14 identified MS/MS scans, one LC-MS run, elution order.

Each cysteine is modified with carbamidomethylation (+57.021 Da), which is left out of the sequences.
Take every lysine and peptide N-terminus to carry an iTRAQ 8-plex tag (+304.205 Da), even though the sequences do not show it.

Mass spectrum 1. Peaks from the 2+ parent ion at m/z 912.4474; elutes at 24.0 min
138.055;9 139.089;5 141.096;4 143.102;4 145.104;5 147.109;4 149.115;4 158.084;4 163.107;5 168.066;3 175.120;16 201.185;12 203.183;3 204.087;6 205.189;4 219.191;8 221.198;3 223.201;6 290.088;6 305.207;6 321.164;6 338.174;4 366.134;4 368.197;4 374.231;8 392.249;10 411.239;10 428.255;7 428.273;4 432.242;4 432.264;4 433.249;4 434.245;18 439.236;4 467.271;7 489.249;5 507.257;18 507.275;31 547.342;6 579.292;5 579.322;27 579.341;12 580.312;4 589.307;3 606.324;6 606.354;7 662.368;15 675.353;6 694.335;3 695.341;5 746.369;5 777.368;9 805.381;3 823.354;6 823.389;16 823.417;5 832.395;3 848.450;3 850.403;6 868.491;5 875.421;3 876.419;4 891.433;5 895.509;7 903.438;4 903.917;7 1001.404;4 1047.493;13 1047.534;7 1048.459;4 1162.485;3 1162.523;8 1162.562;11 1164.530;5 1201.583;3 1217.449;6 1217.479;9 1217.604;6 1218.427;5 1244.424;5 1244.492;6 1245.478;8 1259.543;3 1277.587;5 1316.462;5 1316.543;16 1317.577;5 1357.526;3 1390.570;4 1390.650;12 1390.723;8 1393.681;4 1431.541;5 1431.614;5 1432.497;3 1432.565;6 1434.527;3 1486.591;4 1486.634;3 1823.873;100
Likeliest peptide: ELDDATEANEGLSR (90%)
PTMs: only the fixed ones
Error: -2.7 ppm
Peak identities:
y1 175.120
b3 662.368
y10 1047.493
y13 1390.650
y11 1162.523
y6 675.353
b2 547.342
y7 746.369
precursor-H2O^2 903.438
y4 432.264
y12-H2O 1259.543
y8 875.421

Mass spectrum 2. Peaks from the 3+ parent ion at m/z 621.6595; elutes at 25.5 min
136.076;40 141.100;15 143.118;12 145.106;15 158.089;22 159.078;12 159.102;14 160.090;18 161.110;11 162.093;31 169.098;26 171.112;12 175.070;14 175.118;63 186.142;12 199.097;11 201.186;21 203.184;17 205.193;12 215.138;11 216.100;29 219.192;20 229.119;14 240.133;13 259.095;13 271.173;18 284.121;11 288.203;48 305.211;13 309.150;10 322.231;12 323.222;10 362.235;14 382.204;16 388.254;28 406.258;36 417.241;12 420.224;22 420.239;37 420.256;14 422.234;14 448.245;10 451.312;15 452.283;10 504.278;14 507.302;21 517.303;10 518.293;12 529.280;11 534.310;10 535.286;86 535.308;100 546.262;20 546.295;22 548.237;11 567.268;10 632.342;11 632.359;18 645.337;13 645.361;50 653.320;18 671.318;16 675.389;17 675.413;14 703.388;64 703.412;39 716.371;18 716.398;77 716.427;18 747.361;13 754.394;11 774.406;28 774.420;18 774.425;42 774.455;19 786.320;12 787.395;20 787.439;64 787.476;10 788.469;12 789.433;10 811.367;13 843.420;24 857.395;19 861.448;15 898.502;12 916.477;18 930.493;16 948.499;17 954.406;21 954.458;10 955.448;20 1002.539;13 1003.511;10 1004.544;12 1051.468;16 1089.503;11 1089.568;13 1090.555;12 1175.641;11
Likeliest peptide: TEPAASSQAAVEELR (99%)
PTMs: only the fixed ones
Error: -6.5 ppm
Peak identities:
b2 535.308
y6 716.398
b4 703.388
y7 787.439
y1 175.118
y5 645.361
y2 288.203
b5 774.425
b1 406.258
y4 546.295
y1-NH3 158.089
a2 507.302
y2-NH3 271.173
b3 632.359
b7 948.499
b7-H2O 930.493
b6 861.448
y10 1089.568
cleaved tag 305.211
y9 1002.539
y3 417.241
b2-H2O 517.303

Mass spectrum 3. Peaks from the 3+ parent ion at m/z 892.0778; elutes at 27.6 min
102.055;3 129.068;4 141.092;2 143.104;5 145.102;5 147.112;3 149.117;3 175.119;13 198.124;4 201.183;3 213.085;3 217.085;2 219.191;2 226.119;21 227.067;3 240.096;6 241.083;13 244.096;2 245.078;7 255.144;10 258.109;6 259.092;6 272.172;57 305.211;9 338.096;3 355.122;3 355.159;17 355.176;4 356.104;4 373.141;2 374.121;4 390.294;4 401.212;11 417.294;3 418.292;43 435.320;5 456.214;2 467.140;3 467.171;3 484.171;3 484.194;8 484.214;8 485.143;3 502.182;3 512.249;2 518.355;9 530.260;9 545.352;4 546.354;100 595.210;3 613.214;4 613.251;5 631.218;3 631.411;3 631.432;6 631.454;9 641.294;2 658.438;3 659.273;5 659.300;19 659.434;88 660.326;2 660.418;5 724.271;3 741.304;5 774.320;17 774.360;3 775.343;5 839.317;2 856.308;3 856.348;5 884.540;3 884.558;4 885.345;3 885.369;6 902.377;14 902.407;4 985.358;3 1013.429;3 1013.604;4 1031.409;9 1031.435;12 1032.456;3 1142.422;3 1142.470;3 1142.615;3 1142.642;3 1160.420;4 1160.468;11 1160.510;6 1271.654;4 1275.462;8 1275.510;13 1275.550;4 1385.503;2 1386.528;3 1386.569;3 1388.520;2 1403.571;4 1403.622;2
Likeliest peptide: IQIPQEEEQDEEQDEEEPR (99%)
PTMs: only the fixed ones
Error: -3.0 ppm
Peak identities:
b2 546.354
b3 659.434
y2 272.172
b1 418.292
int(PQ) 226.119
y5 659.300
int(PQE) 355.159
y6 774.320
y7 902.377
y10 1275.510
y1 175.119
int(EE-H2O) 241.083
y8 1031.435
y9 1160.468
y3 401.212
y2-NH3 255.144
y4 530.260
cleaved tag 305.211
a3 631.454
a2 518.355
int(DE) 245.078
int(QE-H2O) 240.096
int(QE) 258.109
int(EE) 259.092
y7-NH3 885.369
int(PQEEEQ) 741.304
int(PQEEE) 613.251
b5 884.558
b6 1013.604
int(DEE) 374.121
a1 390.294
b8 1271.654
y11 1403.571
int(PQ-CO) 198.124
y8-H2O 1013.429
int(EEQD) 502.182
int(DE-H2O) 227.067
imm(E) 102.055
y9-H2O 1142.470
y11-NH3 1386.528
b7 1142.642
y4-H2O 512.249
y5-H2O 641.294

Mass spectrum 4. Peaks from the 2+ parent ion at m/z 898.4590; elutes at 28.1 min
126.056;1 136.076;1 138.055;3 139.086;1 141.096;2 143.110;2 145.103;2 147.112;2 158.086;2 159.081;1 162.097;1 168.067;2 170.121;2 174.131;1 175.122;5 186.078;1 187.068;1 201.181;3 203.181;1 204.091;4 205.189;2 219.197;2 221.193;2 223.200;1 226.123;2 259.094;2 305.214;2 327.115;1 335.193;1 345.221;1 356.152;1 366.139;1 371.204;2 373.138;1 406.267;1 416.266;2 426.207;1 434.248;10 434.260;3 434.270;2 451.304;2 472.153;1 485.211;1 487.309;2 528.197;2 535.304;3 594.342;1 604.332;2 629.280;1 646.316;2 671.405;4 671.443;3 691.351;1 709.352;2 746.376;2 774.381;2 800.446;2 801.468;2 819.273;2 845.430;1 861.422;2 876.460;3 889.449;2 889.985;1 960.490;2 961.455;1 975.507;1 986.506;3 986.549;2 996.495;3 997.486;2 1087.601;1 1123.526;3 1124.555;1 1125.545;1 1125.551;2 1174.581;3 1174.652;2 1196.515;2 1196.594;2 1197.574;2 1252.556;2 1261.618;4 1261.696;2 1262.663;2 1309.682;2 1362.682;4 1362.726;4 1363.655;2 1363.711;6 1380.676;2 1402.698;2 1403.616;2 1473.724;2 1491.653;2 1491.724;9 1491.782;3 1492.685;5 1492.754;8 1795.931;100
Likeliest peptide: ETSSTGEEALAAAVR (90%)
PTMs: only the fixed ones
Error: -12.9 ppm
Peak identities:
precursor 1795.931
y1 175.122
y13 1261.618
y14 1362.682
b1 434.260
b2 535.304
b7 996.495
precursor-H2O^2 889.449
cleaved tag 305.214
y4 416.266
b3-H2O 604.332
b11 1380.676
a1 406.267
a3 594.342
b4-H2O 691.351
y3 345.221

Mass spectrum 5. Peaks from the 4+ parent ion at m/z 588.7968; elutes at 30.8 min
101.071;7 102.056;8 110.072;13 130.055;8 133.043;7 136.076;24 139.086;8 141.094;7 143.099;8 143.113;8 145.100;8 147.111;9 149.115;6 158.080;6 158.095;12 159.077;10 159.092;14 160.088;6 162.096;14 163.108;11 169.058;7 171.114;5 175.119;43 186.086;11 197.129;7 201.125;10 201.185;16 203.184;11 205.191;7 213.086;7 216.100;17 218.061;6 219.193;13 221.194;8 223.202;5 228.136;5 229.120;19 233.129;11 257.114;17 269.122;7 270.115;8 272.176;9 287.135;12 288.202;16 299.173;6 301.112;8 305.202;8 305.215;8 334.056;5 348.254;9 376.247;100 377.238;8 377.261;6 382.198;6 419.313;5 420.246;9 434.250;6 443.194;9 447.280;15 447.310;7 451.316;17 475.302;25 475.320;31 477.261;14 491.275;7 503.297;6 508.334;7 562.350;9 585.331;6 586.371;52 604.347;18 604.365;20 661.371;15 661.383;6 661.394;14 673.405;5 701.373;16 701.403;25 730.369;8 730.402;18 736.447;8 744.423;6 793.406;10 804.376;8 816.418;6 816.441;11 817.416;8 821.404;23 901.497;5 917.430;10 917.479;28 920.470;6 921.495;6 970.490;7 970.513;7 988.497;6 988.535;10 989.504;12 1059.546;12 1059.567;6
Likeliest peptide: AVEGCVSASQAATDDGQLLR (99%)
PTMs: only the fixed ones
Error: -4.8 ppm
Peak identities:
b1 376.247
y5 586.371
y1 175.119
b2 475.320
y8 917.479
y6 701.403
b5 821.404
b3 604.365
y2 288.202
y1-NH3 158.095
int(ASQ) 287.135
b7-H2O 989.504
y10 1059.546
a1 348.254
cleaved tag 305.215
imm(E) 102.056
int(DGQ) 301.112
imm(C(cam)) 133.043
y9-H2O 970.490
imm(Q) 101.071
b4 661.383
y9 988.497
b6 920.470
y7 816.418
int(GQL) 299.173

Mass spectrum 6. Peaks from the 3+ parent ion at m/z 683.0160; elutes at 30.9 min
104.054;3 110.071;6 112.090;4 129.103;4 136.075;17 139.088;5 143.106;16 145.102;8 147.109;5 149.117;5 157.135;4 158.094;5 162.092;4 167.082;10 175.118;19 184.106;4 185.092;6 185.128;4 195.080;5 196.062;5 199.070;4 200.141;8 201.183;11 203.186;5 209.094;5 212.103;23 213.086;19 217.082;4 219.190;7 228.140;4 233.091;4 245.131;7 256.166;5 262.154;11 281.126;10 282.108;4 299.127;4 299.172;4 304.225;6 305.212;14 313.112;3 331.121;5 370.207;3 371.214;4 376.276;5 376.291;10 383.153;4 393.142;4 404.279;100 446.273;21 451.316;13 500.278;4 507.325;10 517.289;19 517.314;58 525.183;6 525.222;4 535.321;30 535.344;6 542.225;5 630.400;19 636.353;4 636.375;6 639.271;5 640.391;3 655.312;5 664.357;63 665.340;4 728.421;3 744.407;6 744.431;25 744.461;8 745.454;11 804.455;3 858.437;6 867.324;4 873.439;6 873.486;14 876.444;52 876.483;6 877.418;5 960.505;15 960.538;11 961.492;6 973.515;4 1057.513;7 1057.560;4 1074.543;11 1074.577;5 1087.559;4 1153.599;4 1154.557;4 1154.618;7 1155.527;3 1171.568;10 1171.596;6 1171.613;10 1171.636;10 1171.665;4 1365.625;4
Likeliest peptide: VMEPDPNSENIAAISR (99%)
PTMs: only the fixed ones
Error: -4.7 ppm
Peak identities:
b1 404.279
b3 664.357
y5 517.314
b5 876.444
b2 535.321
y7 744.431
int(PN) 212.103
y4 446.273
y1 175.118
int(PD) 213.086
y6 630.400
y9 960.505
y8 873.486
cleaved tag 305.212
y2 262.154
y10 1074.543
y11 1171.613
a2 507.325
a1 376.291
y10-NH3 1057.513
int(PD-CO) 185.092
a3 636.375
b5-H2O 858.437
y1-NH3 158.094
int(PNSEN) 542.225
int(IAA) 256.166
y5-NH3 500.278
int(NIA) 299.172
b6 973.515
int(SE-H2O) 199.070
y11-H2O 1153.599
int(IA) 185.128
int(SE) 217.082
b7 1087.559
int(IA-CO) 157.135
imm(M) 104.054
int(NIAA) 370.207

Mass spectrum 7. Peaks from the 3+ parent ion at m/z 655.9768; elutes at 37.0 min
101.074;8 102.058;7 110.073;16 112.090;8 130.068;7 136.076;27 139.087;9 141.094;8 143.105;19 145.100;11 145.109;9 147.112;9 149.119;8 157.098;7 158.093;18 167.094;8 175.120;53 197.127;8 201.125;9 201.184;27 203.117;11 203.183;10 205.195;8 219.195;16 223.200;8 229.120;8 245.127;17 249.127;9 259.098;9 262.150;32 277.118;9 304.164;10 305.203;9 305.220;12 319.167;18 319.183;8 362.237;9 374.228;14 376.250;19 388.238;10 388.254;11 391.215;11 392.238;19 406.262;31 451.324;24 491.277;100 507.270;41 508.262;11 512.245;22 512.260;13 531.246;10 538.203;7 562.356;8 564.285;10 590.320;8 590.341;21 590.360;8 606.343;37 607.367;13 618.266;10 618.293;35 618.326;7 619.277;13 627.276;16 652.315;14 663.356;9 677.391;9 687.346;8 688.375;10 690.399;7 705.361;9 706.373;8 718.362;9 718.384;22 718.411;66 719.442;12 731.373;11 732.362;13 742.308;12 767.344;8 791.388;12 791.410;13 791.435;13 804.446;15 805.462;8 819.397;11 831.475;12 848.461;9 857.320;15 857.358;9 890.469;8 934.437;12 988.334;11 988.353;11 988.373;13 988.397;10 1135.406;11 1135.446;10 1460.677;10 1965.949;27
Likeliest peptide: ADVQLFMDDDSYSR (99%)
PTMs: only the fixed ones
Error: -0.4 ppm
Peak identities:
b2 491.277
b4 718.411
y1 175.120
y2 262.150
imm(Y) 136.076
y4 512.245
b3 590.341
b1 376.250
y1-NH3 158.093
y2-NH3 245.127
y5 627.276
y7 857.320
y8 988.373
y6 742.308
b5 831.475
y9 1135.446
a3 562.356

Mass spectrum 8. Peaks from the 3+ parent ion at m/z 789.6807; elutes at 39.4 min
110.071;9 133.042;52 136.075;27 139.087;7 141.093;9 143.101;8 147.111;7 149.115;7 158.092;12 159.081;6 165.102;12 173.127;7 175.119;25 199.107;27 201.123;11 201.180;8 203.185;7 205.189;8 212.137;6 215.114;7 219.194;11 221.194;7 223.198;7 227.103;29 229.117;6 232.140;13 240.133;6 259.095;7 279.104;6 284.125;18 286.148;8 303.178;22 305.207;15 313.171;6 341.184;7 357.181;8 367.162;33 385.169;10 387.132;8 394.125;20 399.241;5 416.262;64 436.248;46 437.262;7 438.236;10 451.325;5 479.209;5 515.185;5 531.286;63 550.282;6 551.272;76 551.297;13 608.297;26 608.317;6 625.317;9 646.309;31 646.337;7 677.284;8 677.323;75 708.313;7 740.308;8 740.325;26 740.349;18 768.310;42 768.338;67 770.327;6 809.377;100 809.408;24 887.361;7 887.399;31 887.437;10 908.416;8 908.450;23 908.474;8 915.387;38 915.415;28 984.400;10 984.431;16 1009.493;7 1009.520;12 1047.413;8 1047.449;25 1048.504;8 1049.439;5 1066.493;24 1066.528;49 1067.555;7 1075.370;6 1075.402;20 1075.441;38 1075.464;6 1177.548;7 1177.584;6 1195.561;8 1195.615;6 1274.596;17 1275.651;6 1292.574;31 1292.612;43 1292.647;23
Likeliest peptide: MDGCFCPEGTVYDDIAGR (99%)
PTMs: only the fixed ones
Error: -3.4 ppm
Peak identities:
y7 809.377
b2 551.272
b4 768.338
y4 416.262
y5 531.286
imm(C(cam)) 133.042
y10 1066.528
b1 436.248
y12 1292.612
b5 915.387
b6 1075.441
y6 646.309
a5 887.399
int(PE) 227.103
int(PE-CO) 199.107
imm(Y) 136.075
b3 608.297
y1 175.119
y8 908.450
y3 303.178
int(YDD) 394.125
int(PEG) 284.125
y12-H2O 1274.596
y2 232.140
y1-NH3 158.092
int(TV) 201.123
int(PEGT) 385.169
y10-H2O 1048.504
y11 1195.561
int(CPE) 387.132
y3-NH3 286.148
int(TV-CO) 173.127
y2-NH3 215.114
y9 1009.493
y11-H2O 1177.548
int(DI) 229.117
y4-NH3 399.241

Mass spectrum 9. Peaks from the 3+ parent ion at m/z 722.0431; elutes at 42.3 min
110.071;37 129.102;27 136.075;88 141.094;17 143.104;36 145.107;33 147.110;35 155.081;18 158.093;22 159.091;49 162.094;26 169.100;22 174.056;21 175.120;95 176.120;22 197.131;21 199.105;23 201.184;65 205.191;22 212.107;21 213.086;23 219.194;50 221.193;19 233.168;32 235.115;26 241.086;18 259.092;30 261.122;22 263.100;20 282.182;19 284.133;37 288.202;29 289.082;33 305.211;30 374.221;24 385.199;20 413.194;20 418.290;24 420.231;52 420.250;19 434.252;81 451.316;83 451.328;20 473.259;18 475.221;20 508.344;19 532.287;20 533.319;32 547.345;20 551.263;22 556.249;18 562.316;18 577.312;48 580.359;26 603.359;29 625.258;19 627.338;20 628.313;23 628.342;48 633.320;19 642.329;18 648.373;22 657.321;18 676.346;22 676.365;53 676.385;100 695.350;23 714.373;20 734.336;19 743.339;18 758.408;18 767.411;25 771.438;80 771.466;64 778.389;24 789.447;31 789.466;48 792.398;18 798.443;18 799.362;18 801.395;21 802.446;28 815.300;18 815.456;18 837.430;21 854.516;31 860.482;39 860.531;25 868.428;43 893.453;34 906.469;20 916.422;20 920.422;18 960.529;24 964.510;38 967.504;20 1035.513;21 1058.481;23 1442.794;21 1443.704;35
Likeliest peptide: EIEIAEQEM(+15.99)PALMALR (95%)
PTMs: oxidation on M9
Error: -6.8 ppm
Peak identities:
b3 676.385
y1 175.120
b1 434.252
y7 771.466
b4 789.466
cleaved tag 305.211
y2 288.202
y5 603.359
y1-NH3 158.093
b2 547.345
y4-NH3 473.259

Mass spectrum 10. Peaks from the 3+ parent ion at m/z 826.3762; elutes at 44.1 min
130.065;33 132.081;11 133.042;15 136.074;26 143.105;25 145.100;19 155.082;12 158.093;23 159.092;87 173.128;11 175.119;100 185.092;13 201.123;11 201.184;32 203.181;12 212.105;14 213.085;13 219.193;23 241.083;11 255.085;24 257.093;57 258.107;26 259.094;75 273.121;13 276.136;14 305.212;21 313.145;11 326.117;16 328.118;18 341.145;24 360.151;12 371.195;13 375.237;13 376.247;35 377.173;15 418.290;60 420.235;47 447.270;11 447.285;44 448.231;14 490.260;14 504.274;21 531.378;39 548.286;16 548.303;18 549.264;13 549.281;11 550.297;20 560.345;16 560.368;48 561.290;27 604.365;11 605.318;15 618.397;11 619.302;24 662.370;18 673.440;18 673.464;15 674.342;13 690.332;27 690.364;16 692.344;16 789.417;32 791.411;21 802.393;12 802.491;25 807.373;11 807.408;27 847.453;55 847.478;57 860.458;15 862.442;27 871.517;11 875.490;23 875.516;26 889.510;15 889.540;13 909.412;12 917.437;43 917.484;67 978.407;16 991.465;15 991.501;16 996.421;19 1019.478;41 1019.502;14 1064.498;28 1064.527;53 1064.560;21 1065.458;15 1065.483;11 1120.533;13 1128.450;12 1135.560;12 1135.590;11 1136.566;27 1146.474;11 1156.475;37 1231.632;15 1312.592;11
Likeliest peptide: DQGSCGSCWAFGAVEAISDR (99%)
PTMs: only the fixed ones
Error: +0.5 ppm
Peak identities:
y1 175.119
imm(W) 159.092
y9 917.484
y10 1064.527
b1 420.235
b8 1156.475
y7 789.417
y6 690.332
y5 561.290
y1-NH3 158.093
cleaved tag 305.212
b7 996.421
b2 548.303
b7-H2O 978.407
b4 692.344
b3 605.318
y8 860.458
imm(C(cam)) 133.042
y3 377.173
y4 490.260
y2-NH3 273.121
b4-H2O 674.342
b6 909.412
y11 1135.560
y3-NH3 360.151

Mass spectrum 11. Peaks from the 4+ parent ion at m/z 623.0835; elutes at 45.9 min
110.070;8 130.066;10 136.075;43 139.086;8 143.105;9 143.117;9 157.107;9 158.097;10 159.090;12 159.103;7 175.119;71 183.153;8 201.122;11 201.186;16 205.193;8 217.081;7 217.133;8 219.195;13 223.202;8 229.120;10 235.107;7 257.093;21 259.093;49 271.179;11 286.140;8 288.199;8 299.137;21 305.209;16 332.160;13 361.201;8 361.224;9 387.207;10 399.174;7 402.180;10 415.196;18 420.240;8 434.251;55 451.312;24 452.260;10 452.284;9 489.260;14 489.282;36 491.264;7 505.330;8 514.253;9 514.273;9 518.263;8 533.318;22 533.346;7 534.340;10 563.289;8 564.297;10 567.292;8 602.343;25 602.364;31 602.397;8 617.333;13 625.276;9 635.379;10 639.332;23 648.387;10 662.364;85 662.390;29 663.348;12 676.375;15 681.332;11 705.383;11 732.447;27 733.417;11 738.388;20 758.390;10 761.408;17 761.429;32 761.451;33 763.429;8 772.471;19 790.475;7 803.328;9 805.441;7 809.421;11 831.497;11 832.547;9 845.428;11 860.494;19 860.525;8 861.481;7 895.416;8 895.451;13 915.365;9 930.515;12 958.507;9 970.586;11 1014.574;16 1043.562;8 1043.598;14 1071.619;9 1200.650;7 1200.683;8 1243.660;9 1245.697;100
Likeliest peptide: EVEVVPSNMWGGQGLLGASVR (99%)
PTMs: only the fixed ones
Error: -0.1 ppm
Peak identities:
b3 662.364
y1 175.119
b1 434.251
y5 489.282
b4 761.429
y6 602.364
b2 533.318
int(PSN) 299.137
b5 860.494
y8 772.471
y11 1014.574
imm(W) 159.090
y1-H2O 157.107
y3 361.224
a2 505.330
y12 1200.650

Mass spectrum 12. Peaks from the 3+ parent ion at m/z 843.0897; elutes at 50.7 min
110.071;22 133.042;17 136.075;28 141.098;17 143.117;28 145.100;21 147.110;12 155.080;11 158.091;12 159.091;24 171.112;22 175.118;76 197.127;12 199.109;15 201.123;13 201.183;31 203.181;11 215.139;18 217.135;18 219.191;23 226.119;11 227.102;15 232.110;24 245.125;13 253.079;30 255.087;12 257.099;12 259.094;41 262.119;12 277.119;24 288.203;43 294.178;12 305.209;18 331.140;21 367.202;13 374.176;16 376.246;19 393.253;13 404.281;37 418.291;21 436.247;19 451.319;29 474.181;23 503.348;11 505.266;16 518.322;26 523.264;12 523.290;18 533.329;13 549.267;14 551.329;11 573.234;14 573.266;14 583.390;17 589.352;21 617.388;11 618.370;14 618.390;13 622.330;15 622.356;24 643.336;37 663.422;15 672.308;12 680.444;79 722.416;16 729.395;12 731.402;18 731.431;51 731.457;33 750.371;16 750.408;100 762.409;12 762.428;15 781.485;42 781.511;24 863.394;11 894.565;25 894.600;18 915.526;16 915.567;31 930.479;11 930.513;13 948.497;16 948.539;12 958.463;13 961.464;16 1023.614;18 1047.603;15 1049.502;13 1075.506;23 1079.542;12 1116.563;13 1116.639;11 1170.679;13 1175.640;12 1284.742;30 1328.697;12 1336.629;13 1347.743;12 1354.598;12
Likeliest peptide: VVNNLAMQFMNVNLSEEDR (90%)
PTMs: only the fixed ones
Error: -1.6 ppm
Peak identities:
y1 175.118
b4 731.431
b1 404.281
b6 915.567
y9 1075.506
cleaved tag 305.209
y8 961.464
y1-NH3 158.091
b2 503.348
b3 617.388

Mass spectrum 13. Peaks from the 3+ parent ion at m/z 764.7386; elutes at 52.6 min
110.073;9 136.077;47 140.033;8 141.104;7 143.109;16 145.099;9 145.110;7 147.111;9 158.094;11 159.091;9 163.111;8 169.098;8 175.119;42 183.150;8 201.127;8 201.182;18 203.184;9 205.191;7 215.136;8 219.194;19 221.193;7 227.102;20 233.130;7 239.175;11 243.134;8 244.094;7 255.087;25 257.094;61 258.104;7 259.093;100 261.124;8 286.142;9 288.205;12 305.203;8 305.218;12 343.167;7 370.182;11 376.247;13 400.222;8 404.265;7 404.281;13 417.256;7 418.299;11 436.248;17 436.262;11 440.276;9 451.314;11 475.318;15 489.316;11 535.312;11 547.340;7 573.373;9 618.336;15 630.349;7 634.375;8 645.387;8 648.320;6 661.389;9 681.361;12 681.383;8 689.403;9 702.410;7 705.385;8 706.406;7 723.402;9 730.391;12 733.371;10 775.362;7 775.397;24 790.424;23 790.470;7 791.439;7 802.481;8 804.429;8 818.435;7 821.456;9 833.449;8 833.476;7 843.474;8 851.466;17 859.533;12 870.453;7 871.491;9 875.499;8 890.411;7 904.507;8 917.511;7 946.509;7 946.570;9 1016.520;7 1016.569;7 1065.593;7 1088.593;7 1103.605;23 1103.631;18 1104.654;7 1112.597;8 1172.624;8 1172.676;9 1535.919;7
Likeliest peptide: MVSTFYSPELMEALTLR (99%)
PTMs: only the fixed ones
Error: +4.0 ppm
Peak identities:
imm(Y) 136.077
y1 175.119
b1 436.248
y2 288.205
y1-NH3 158.094
b2 535.312
b4 723.402
y5 573.373
b4-H2O 705.385
y7 833.449
y10 1172.624
b5 870.453
y6 702.410
y11^2 630.349

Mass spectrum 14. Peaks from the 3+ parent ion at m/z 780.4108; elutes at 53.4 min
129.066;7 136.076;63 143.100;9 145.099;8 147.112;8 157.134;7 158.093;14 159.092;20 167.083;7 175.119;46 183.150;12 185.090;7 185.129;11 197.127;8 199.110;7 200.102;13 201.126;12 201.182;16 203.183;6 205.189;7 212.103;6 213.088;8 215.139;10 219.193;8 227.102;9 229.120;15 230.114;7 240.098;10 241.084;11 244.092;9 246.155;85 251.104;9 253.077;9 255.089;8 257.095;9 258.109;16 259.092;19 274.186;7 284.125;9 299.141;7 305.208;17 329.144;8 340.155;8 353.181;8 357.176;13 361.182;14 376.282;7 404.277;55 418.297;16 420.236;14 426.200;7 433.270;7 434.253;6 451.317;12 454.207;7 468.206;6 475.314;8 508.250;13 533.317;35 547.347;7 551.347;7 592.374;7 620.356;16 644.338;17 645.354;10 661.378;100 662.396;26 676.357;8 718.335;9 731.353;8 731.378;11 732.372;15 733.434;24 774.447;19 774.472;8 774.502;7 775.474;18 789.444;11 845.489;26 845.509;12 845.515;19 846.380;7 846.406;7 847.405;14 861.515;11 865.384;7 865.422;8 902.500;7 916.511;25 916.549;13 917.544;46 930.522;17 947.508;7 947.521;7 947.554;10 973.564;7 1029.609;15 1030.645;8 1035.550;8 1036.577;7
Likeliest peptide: DSLIQSLATQLELDGFER (90%)
PTMs: only the fixed ones
Error: -9.3 ppm
Peak identities:
y1 175.119
b4 733.434
b6-H2O 930.522
b3 620.356
y1-NH3 158.093
b1 420.236
y7-H2O 847.405
y4 508.250
b5 861.515
y7 865.422
y13-NH3^2 731.353

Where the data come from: The sample was obtained from Felis catus. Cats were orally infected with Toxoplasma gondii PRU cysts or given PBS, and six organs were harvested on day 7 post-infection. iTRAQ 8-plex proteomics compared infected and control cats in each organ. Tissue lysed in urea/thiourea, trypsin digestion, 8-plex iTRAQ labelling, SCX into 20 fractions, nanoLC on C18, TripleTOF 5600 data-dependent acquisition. The sample: time: 7 days post-infection. The digestion used trypsin. The instrument in this experiment was TripleTOF 5600.